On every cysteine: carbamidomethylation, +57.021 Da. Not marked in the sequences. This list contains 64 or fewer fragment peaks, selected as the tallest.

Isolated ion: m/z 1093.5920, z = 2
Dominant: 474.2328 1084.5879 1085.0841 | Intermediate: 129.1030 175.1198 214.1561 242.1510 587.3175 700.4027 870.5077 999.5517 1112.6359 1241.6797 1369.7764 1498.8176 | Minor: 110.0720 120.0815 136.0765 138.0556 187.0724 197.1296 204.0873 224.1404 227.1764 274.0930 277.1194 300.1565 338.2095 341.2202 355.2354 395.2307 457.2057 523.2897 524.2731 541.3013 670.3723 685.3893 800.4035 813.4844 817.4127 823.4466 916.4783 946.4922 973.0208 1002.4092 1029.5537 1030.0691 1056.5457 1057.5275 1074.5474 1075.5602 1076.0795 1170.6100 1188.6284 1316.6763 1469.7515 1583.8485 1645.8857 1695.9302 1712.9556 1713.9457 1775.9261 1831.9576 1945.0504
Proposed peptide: QLLGEFEKELEGILLPSDR
Est. probability: 0.99
Theoretical neutral mass: 2185.1630 Da
Intensity explained: 88%
Backbone bonds with an ion: 14 of 18
Protein match: Protein OS-9 (OS9, Q13438)
Position in protein: 431-449
Species: Homo sapiens
Fragment assignments:
175.1198 y1
474.2328 y4
587.3175 y5
700.4027 y6
813.4844 y7
870.5077 y8
999.5517 y9
1112.6359 y10
1241.6797 y11
1369.7764 y12
685.3893 y12++
1498.8176 y13
1645.8857 y14
823.4466 y14++
1831.9576 y16
916.4783 y16++
1945.0504 y17
973.0208 y17++
242.1510 b2
355.2354 b3
541.3013 b5
817.4127 b7
1074.5474 b9
1316.6763 b11
1712.9556 b15
457.2057 y4-NH3
224.1404 b2-H2O
338.2095 b3-NH3
395.2307 b4-NH3
523.2897 b5-H2O
524.2731 b5-NH3
1056.5457 b9-H2O
1057.5275 b9-NH3
1170.6100 b10-NH3
1469.7515 b13-NH3
1695.9302 b15-NH3
214.1561 a2
1084.5879 prec-H2O++
1085.0841 prec-NH3++
187.0724 int(GE)
227.1764 int(LL)
277.1194 int(EF)
300.1565 int(LGE)
120.0815 imm(F)
1713.9457 b15 13C

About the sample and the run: The biological source of the sample is Homo sapiens. Recorded for this sample: material: bladder tissue; method: LC-MS/MS, Q Exactive HF. The enzyme used for digestion was trypsin. Note that fragmentation was by HCD.